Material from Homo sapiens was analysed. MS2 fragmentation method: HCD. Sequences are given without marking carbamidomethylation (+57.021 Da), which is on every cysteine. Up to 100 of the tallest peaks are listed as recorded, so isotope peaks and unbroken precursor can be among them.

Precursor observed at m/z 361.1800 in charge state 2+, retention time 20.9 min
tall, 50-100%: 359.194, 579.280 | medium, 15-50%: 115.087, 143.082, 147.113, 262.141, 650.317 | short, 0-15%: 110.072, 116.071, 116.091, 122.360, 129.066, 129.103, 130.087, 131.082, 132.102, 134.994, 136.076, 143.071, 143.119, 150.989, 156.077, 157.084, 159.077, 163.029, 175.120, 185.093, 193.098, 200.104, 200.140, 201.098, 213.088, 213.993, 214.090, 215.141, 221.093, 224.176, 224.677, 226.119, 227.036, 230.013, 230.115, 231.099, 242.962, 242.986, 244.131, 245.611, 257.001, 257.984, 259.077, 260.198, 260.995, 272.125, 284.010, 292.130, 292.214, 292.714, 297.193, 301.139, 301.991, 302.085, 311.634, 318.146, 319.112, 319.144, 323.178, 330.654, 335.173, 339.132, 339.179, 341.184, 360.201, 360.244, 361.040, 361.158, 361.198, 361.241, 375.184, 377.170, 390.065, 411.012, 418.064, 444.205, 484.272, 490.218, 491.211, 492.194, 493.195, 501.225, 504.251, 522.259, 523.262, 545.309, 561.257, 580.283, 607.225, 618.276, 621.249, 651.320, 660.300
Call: AAGYPDK
Probability: 0.99
Modified residues: none
Calculated mass: 720.3443 Da
Error: +1.7 ppm
Intensity explained: 72%
Cleavages seen: 6 of 6
Protein: Beta-enolase (ENO3, P13929)
Organism: Homo sapiens
Neutral mass: 720.345 Da
Order not shown by the fragments: none
Identified fragments: 147.11 y1 | 262.14 y2 | 359.19 y3 | 522.26 y4 | 579.28 y5 | 650.32 y6 | 143.08 b2 | 200.10 b3 | 129.10 y1-H2O | 130.09 y1-NH3 | 244.13 y2-H2O | 341.18 y3-H2O | 504.25 y4-H2O | 115.09 a2 | 129.07 internal AG | 185.09 internal PD-CO | 193.10 internal GY-CO | 213.09 internal PD | 221.09 internal GY | 292.13 internal AGY | 318.15 internal GYP | 136.08 imm(Y) | 116.09 a2 M+1 | 214.09 internal PD M+1 | 360.20 y3 M+1 | 523.26 y4 M+1 | 580.28 y5 M+1 | 651.32 y6 M+1